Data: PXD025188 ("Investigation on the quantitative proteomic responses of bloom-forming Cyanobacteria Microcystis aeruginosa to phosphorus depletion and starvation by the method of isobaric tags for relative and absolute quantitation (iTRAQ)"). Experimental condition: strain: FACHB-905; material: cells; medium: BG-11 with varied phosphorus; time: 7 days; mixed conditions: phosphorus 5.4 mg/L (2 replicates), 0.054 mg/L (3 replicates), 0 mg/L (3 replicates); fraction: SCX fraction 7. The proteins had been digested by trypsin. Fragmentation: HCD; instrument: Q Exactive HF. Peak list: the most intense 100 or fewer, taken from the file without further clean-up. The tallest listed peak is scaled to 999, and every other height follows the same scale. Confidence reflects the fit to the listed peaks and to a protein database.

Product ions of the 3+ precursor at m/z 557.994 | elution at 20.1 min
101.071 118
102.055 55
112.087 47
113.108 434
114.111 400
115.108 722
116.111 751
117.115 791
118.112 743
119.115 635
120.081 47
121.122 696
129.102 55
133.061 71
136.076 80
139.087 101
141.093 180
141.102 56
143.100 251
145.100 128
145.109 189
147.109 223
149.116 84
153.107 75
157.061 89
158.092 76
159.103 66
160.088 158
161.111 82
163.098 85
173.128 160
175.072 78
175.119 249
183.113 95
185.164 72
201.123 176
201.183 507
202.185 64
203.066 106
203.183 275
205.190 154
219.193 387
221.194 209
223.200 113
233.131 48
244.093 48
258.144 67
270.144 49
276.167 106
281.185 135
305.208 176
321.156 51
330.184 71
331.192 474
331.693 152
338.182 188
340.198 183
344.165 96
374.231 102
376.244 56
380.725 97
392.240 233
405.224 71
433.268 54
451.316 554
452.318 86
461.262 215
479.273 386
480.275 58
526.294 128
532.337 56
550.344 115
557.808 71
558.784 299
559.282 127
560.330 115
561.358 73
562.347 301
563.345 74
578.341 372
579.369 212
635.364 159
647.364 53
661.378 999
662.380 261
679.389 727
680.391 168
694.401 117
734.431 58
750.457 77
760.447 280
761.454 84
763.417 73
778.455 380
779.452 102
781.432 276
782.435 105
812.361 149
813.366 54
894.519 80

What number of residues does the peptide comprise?
10 residues long.

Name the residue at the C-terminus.
Lysine, i.e. K.

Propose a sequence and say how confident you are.
(itraq8)-SSVTVISDQK(itraq8) (confidence 99%)

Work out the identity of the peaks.
  661.378 b4-H2O
  117.115 reporter ion
  116.111 reporter ion
  118.112 reporter ion
  679.389 b4
  115.108 reporter ion
  121.122 reporter ion
  119.115 reporter ion
  451.316 y1
  113.108 reporter ion
  114.111 reporter ion
  479.273 b2
  778.455 b5
  578.341 b3
  562.347 y2-NH3
  760.447 b5-H2O
  781.432 y4
  662.380 b4-H2O 13C
  392.240 b1
  461.262 b2-H2O
  579.369 y2
  305.208 intact tag
  680.391 b4 13C
  101.071 immonium Q
  694.401 y3
  550.344 a3
  560.330 b3-H2O
  782.435 y4 13C
  779.452 b5 13C
  452.318 y1 13C
  761.454 b5-H2O 13C
  894.519 y5
  750.457 a5
  763.417 y4-H2O
  480.275 b2 13C